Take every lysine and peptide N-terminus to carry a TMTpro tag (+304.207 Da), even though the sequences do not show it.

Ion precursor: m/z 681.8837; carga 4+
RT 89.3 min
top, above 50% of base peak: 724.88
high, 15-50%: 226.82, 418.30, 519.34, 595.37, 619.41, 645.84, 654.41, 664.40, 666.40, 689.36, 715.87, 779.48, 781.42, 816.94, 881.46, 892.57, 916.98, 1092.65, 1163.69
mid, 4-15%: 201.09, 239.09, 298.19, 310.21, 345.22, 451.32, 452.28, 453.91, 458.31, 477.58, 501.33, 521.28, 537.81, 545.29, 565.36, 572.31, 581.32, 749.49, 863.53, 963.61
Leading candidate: RPMAVGTGSESAIAEALLAHLGLR
Estimated probability: 0.99
Mods: only the fixed ones
Elemental formula: C112[13C]7H203N33[15N]2O35S
Calculated monoisotopic mass: 2723.5077 Da
Precursor mass error: -0.7 ppm
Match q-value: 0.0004
Precursor neutral mass: 2723.506 Da
Stretches of unproven order: R1-G8, G22-R24
Marked peaks:
345.22 → y3
458.31 → y4
595.37 → y5
298.19 → y5^2
666.40 → y6
779.48 → y7
892.57 → y8
963.61 → y9
1092.65 → y10
1163.69 → y11
537.81 → b8^2
581.32 → b9^2
645.84 → b10^2
689.36 → b11^2
724.88 → b12^2
781.42 → b13^2
816.94 → b14^2
881.46 → b15^2
916.98 → b16^2
572.31 → b9-H2O^2
715.87 → b12-H2O^2
201.09 → AE internal

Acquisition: Digestion was done with trypsin. Instrument of acquisition: Orbitrap Fusion Lumos.